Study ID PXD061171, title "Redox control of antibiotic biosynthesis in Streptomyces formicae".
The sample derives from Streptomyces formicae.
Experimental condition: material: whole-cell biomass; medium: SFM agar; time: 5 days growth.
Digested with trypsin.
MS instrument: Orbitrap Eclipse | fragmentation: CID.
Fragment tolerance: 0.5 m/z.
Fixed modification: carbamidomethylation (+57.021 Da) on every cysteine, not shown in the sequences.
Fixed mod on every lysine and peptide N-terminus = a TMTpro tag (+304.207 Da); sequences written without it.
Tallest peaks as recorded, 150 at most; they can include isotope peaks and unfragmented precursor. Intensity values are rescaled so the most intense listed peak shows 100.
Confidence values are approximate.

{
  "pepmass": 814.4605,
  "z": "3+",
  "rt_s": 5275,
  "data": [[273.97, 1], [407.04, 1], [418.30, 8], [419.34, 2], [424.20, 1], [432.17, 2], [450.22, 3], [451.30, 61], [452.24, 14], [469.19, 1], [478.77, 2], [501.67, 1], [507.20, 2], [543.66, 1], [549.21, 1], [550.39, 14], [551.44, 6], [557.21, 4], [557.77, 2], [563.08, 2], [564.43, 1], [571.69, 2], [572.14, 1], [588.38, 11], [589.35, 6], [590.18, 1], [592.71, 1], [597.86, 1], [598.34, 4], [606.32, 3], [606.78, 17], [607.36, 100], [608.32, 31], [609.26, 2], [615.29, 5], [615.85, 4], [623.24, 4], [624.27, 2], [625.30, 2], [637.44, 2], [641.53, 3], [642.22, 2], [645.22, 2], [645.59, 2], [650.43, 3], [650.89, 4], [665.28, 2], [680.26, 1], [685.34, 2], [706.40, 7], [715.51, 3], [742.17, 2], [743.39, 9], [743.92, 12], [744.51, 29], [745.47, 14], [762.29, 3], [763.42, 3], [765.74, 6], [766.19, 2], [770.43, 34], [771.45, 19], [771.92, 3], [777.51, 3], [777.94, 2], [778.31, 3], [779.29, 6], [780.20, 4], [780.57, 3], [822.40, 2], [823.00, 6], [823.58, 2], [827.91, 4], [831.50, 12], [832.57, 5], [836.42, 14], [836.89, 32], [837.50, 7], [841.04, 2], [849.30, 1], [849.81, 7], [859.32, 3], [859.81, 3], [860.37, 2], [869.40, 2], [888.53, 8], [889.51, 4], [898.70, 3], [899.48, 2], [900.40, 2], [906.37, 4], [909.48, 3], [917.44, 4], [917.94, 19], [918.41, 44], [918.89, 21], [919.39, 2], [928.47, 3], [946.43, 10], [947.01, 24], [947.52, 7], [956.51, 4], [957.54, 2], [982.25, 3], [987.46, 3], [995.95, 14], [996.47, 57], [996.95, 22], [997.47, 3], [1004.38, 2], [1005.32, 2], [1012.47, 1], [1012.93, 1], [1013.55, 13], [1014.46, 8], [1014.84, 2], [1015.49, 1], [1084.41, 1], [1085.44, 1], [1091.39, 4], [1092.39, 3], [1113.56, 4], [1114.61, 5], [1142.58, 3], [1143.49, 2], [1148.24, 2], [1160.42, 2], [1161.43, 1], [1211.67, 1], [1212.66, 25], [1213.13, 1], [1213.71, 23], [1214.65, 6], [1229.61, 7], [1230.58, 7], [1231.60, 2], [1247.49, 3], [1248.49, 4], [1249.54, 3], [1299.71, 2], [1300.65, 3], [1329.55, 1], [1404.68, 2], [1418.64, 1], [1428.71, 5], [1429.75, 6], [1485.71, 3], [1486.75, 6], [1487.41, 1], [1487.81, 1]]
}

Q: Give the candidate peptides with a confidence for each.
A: LGLGVSGPQVSEGWYGVK
Reliability: firm, 99%

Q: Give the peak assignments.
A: 418.30 b1 | 419.34 b1 isotope | 451.30 y1 | 452.24 y1 isotope | 550.39 y2 | 551.44 y2 isotope | 588.38 b3 | 606.78 b10^2 | 607.36 y3 | 608.32 y3 isotope | 743.39 b13^2 | 744.51 b5 | 745.47 b5 isotope | 770.43 y4 | 771.45 y4 isotope | 777.51 y11^2 | 831.50 b6 | 832.57 b6 isotope | 836.89 b14^2 | 888.53 b7 | 889.51 b7 isotope | 917.94 b15^2 | 946.43 b16^2 | 956.51 y5 | 996.47 b17^2 | 1013.55 y6 | 1014.46 y6 isotope | 1113.56 b9 | 1142.58 y7 | 1143.49 y7 isotope | 1212.66 b10 | 1229.61 y8 | 1428.71 b12 | 1429.75 b12 isotope | 1485.71 b13